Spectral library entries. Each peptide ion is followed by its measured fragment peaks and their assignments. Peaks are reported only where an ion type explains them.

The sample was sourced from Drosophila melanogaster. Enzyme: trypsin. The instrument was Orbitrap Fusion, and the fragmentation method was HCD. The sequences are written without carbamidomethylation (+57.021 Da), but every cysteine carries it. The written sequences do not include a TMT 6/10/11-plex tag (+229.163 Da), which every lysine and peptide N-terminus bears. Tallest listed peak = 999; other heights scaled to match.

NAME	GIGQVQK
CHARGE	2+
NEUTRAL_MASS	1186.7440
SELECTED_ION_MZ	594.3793
mass      Abundance Annotation
230.170   999       whole tag
259.196   67        a1
287.191   324       b1
372.280   234       a2
376.275   324       y1
400.275   183       b2
429.302   80        a3
457.297   223       b3
487.306   58        y2-NH3
504.334   298       y2
557.360   147       a4
585.354   474       b4
585.866   72        precursor-NH3²⁺
603.402   234       y3
656.429   148       a5
684.423   236       b5
731.461   79        y4
784.487   51        a6
788.482   289       y5
812.481   212       b6
901.566   113       y6
//
Confidence: 0.99

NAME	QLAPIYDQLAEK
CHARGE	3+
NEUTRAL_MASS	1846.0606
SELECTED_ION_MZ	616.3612
mass      Abundance Annotation
136.075   732       Y immonium
183.149   147       internal-PI-CO
211.144   92        internal-PI
230.169   247       whole tag
244.092   70        internal-DQ
279.097   154       internal-YD
358.228   221       b1
376.275   265       y1
471.313   359       b2
487.307   89        y2-H2O
489.234   111       internal-PIYD
505.318   327       y2
514.355   58        a3
542.349   999       b3
576.356   778       y3
639.401   137       b4
689.437   104       y4
724.492   123       a5
752.486   687       b5
800.473   69        y5-NH3
1030.576  132       b7
//
Confidence: 0.99